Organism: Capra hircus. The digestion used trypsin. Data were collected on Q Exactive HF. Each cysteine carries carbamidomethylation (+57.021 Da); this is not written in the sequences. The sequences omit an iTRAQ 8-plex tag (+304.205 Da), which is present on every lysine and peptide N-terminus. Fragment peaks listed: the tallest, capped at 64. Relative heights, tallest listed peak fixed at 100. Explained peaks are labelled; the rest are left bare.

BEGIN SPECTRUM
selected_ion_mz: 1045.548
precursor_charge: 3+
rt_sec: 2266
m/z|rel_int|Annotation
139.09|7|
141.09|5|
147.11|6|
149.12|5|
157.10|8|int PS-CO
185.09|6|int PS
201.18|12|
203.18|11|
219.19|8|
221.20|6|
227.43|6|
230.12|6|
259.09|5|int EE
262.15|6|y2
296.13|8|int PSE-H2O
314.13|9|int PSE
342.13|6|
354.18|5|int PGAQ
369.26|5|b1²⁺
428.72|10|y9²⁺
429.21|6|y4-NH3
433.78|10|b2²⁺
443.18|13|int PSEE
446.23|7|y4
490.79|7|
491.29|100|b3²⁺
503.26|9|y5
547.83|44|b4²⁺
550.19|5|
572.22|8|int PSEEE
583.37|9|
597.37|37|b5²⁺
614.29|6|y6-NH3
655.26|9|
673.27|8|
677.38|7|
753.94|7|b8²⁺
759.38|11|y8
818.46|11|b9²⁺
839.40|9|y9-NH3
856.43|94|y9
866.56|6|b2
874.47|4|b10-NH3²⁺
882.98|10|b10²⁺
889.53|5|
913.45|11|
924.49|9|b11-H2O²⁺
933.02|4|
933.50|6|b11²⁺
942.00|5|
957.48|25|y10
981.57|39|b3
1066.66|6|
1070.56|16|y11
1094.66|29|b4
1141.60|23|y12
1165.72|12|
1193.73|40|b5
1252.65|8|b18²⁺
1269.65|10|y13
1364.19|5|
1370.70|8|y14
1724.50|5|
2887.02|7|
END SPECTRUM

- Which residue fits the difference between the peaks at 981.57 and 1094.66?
  Peak-to-peak difference 113.09; matches leucine or isoleucine (L/I), residue mass 113.08.

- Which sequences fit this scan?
  KEDLVPSEEETQALTPGAQGPSSR
Chance of being right: 99%

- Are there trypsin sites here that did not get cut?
  missed=1; after K1.

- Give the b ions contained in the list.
  b1, b2, b3, b4, b5, b8, b9, b10, b11 and b18.

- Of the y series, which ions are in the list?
  y2, y4, y5, y8, y9, y10, y11, y12, y13 and y14.

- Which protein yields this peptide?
  E3 ubiquitin protein ligase (RNF40, A0A452DWC5), residues 579 to 602; number of other genes with the same peptide: 3.